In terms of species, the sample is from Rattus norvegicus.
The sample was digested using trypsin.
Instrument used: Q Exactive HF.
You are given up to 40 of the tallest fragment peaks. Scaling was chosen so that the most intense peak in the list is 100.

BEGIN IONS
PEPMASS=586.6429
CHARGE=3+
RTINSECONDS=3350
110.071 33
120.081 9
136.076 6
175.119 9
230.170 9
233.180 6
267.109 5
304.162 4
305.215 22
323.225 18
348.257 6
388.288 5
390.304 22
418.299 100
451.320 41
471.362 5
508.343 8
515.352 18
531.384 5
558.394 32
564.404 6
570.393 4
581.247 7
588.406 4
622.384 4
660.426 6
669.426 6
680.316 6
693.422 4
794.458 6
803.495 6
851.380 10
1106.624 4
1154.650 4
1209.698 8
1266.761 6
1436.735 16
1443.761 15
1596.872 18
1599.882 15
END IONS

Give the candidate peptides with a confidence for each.
HEWQVNGLDDIK(+304.21) (prob. 99%)

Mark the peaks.
110.071 is Imm-H, 267.109 is b2, 305.215 is tag ion, 451.320 is y1, 564.404 is y2, 581.247 is b4, 680.316 is b5, 794.458 is y4, 851.380 is b7

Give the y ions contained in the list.
y1, y2 and y4.

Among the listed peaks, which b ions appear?
b2, b4, b5 and b7.

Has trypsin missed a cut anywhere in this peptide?
It has none.